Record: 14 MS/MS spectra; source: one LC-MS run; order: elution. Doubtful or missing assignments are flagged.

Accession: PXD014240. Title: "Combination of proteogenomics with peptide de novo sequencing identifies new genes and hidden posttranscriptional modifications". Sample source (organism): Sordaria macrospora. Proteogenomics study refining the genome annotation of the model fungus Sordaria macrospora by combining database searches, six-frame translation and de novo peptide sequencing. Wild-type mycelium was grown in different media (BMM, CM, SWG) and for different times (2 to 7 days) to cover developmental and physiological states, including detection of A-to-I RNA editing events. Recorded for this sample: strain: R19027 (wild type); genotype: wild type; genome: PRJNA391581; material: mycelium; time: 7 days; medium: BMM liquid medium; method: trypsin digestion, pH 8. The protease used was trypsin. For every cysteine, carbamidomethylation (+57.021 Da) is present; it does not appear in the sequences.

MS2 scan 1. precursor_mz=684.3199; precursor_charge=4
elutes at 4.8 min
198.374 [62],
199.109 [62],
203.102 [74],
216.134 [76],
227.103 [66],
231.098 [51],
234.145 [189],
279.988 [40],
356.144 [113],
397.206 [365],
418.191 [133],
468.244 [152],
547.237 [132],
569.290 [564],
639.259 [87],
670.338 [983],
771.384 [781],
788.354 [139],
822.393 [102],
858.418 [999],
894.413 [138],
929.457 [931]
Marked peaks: no assignments
Candidates, best first: no reliable match

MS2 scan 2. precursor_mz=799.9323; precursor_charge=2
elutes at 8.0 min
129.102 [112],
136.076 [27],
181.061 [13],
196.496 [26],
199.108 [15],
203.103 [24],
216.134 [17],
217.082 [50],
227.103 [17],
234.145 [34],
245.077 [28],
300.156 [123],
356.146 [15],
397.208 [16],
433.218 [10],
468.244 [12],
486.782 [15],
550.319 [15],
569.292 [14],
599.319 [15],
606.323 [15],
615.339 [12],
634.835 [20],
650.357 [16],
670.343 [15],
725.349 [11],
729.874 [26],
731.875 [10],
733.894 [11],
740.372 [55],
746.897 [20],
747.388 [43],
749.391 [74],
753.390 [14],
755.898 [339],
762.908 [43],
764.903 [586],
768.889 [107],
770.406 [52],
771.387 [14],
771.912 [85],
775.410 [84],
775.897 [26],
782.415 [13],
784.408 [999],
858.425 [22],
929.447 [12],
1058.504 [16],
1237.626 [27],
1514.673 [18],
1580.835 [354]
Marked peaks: no assignments
Candidates, best first: no peptide assigned

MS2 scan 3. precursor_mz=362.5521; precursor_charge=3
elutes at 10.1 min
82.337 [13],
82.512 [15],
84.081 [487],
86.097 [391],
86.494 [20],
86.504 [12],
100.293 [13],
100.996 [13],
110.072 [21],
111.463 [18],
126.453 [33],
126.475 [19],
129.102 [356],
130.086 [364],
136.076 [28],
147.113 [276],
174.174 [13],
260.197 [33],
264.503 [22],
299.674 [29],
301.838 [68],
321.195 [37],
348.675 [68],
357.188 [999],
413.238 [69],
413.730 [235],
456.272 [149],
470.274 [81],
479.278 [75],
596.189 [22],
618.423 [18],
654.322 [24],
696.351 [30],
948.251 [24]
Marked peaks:
| m/z | ion |
|---|---|
| 147.113 | y1 +K |
| 260.197 | y2 +L |
| 299.674 | b5 2+ |
| 357.188 | b6 2+ +D |
| 413.730 | b7 2+ +I |
| 470.274 | b8 2+ +L |
| 129.102 | y1-H2O |
| 130.086 | y1-NH3 |
| 456.272 | y8-H2O 2+ |
| 348.675 | b6-NH3 2+ |
| 84.081 | imm(K-NH3) |
| 86.097 | imm(L/I) |
Candidates, best first:
1. RIGRDDILK: 80%
2. other: 20%

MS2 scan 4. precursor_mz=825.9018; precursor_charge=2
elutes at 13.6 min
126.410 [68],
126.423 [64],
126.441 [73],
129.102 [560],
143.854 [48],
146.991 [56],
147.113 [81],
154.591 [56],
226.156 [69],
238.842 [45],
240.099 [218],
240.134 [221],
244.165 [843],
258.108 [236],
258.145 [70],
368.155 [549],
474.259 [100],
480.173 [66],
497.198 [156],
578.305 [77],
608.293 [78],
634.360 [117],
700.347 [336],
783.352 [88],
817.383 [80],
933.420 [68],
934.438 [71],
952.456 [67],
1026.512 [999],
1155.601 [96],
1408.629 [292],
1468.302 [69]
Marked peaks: no assignments
Candidates, best first: no confident match

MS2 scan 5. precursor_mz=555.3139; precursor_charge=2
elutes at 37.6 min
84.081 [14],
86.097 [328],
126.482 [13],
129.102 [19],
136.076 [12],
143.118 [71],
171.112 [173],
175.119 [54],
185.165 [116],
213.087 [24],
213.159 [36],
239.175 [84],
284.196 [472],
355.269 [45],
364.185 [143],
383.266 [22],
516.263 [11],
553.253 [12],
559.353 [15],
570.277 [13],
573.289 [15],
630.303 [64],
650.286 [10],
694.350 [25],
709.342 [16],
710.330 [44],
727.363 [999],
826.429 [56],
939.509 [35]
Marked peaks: no assignments
Candidates, best first: unassigned

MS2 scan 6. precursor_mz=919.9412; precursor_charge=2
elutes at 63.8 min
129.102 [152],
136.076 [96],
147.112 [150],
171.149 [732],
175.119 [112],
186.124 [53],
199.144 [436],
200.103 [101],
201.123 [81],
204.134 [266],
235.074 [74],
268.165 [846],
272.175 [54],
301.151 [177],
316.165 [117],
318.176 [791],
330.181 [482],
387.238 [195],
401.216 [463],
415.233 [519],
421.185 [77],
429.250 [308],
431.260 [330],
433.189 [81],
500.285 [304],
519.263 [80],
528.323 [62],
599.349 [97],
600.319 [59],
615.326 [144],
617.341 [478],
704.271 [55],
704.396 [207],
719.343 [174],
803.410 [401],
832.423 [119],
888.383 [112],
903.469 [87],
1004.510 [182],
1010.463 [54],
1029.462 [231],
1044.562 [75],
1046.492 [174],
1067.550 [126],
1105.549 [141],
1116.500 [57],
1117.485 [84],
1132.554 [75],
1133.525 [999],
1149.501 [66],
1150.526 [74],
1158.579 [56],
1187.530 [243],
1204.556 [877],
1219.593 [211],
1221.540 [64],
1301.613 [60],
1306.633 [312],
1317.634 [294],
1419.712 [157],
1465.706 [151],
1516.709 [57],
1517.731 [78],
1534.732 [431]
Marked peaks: no assignments
Candidates, best first: unidentified

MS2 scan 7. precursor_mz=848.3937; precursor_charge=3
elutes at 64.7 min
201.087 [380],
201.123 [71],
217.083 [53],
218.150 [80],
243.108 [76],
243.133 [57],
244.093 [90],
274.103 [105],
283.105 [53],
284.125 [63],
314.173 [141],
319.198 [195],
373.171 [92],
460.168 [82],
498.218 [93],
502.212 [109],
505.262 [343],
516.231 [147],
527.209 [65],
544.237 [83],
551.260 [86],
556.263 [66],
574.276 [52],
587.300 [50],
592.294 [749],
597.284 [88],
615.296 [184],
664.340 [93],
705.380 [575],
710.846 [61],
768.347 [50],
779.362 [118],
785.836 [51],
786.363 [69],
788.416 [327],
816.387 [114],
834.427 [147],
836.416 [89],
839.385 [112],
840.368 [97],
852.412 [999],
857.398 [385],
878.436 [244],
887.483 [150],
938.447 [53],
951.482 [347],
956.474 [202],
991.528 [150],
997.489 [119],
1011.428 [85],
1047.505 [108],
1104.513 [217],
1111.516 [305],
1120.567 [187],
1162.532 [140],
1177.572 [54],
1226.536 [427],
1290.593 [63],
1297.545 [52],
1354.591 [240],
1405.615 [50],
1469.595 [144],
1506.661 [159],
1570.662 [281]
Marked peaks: no assignments
Candidates, best first: no confident match

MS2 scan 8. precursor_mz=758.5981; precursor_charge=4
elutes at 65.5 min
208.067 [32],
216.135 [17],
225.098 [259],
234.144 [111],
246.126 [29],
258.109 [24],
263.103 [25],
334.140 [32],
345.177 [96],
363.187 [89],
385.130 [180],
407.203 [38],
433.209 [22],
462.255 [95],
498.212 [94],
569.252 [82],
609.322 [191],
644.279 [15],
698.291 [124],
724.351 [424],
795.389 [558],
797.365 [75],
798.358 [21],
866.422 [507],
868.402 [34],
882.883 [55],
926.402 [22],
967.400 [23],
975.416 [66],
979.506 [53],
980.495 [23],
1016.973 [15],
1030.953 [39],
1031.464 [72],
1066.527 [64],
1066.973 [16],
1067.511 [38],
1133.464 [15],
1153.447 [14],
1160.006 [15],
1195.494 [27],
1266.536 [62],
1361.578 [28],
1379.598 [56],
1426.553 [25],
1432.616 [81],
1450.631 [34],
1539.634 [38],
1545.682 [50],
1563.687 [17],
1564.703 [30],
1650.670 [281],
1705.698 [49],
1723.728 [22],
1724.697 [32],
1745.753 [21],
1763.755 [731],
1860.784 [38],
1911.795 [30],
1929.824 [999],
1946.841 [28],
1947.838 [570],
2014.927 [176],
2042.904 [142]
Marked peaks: no assignments
Candidates, best first: no reliable match

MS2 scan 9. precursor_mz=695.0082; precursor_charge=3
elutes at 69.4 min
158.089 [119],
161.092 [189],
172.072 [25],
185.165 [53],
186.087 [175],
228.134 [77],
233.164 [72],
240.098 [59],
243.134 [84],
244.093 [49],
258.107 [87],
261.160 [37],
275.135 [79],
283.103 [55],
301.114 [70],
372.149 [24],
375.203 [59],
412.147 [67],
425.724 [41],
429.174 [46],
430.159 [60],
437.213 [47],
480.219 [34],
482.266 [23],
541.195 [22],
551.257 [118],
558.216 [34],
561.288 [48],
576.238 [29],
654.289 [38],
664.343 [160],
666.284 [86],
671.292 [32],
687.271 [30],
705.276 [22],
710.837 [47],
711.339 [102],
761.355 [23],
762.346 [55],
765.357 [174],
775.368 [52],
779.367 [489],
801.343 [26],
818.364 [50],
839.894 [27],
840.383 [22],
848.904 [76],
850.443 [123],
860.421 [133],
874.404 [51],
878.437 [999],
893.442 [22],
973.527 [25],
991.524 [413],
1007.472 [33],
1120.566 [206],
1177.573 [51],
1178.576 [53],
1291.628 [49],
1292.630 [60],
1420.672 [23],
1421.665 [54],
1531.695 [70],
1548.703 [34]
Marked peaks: no assignments
Candidates, best first: not identified

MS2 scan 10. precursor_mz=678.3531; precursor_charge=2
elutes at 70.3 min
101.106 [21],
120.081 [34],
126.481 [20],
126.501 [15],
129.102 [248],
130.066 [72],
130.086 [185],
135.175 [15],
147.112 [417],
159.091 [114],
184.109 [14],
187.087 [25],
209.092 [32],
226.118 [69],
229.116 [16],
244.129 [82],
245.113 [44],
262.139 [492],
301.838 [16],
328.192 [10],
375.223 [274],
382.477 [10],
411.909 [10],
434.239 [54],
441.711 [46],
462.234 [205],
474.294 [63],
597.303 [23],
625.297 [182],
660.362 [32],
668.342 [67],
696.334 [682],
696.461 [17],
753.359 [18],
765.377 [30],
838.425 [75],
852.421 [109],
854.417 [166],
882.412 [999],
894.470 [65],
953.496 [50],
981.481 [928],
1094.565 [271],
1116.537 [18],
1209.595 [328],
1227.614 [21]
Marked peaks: no assignments
Candidates, best first: not identified

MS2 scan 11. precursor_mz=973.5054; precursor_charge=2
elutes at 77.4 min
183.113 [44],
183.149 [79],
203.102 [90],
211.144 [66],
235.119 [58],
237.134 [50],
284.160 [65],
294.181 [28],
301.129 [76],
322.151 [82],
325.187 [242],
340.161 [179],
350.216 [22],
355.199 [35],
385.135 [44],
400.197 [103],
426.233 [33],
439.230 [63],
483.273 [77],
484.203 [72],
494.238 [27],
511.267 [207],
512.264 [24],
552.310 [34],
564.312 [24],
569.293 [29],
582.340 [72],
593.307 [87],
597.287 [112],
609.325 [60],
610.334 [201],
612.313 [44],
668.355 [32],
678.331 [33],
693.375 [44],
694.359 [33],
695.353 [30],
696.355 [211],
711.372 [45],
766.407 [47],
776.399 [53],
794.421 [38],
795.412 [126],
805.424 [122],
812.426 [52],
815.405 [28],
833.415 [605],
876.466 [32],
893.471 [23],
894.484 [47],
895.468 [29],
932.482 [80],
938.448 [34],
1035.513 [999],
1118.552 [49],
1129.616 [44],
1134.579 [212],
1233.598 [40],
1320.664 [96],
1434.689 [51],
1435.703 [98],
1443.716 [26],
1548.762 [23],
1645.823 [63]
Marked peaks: no assignments
Candidates, best first: unidentified

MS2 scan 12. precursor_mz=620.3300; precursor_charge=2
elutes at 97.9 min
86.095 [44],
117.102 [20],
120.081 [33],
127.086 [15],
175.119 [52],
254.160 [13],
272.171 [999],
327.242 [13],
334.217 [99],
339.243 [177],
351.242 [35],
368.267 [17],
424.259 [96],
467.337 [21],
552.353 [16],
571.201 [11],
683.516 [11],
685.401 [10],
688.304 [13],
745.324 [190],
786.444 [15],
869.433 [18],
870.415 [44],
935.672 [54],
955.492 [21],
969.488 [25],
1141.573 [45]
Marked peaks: no assignments
Candidates, best first: no confident match

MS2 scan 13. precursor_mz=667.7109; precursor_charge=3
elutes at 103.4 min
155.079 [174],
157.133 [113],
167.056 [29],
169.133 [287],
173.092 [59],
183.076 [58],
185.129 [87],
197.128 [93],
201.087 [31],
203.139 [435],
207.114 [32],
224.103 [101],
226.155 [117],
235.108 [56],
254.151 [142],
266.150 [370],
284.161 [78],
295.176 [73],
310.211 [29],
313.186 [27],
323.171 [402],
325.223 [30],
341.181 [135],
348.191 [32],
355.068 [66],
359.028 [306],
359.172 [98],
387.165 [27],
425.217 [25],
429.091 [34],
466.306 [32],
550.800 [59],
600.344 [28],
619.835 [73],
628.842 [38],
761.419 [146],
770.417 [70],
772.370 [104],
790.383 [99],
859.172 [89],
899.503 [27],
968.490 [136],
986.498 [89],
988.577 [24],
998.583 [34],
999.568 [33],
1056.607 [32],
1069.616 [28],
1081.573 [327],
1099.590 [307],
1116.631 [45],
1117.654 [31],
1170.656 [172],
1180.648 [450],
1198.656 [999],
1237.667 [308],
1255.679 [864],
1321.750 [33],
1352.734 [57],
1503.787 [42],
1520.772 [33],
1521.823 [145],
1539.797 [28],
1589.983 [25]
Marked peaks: no assignments
Candidates, best first: not identified

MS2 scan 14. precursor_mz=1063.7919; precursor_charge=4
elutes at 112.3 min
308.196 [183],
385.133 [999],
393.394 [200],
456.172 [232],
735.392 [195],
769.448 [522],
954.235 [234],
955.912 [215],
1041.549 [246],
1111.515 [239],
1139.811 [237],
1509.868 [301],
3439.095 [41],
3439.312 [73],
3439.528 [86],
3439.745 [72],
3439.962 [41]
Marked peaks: no assignments
Candidates, best first: no reliable match